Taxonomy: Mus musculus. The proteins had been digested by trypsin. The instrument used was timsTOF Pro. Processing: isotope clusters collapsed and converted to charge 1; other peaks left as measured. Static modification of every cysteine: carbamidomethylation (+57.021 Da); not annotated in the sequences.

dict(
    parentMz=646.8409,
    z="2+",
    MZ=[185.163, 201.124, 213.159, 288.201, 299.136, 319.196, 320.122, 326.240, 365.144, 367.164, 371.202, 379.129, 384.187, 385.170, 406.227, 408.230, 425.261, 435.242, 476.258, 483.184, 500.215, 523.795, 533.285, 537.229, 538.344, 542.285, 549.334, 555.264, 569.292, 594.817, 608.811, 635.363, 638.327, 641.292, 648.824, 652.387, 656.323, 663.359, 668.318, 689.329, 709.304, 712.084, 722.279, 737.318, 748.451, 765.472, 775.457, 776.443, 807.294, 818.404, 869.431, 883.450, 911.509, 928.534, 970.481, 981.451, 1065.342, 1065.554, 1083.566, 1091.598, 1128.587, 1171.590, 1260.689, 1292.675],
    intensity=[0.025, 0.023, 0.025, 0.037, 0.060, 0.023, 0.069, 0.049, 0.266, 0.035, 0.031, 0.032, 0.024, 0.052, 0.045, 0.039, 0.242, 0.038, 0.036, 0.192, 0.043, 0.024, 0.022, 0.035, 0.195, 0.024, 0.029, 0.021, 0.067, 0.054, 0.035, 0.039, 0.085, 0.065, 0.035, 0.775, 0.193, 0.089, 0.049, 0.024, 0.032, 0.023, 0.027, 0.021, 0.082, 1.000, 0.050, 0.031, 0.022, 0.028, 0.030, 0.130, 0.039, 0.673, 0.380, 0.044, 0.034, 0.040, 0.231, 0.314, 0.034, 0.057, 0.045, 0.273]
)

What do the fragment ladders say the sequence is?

The precursor m/z of 646.8409 at charge 2+ translates to a neutral mass of 1291.667 Da.

The y series is read from the C-terminus and starts from water plus a proton (19.018):
y2 288.201: +269.183 = a gap (could be L/I + R, in either order)
y3 425.261: +137.060 = H
y4 538.344: +113.083 = L/I
y5 652.387: +114.043 = N
y6 765.472: +113.085 = L/I
y7 928.534: +163.062 = Y
y8 1091.598: +163.064 = Y
Final y -> MH+: 201.08 = a gap (could be N + S, in either order)

b series, N-terminal end first, starting from the mass of a proton (1.007):
b? 365.144: +364.137 = a gap of unknown composition
b? 641.292: +276.148 = a gap (could be L/I + Y, in either order)

Combined: {201.08}YYLNLH{269.183}. These steps give only the mass of each gap. L is written for L/I.

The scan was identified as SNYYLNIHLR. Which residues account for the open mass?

SN accounts for the 201.08 gap (calc. 201.075).
LR accounts for the 269.183 gap (calc. 269.185).
Total: 1291.667 Da calculated, 1291.667 Da from the precursor.

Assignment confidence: 99%
Fragment annotation: y2 = 288.201, b3 = 365.144, y3-NH3 = 408.230, y3 = 425.261, y4 = 538.344, y5-NH3 = 635.363, precursor-NH3++ = 638.327, b5 = 641.292, y5 = 652.387, b6-H2O = 737.318, y6-NH3 = 748.451, y6 = 765.472, y7-NH3 = 911.509, y7 = 928.534, y8 = 1091.598, precursor = 1292.675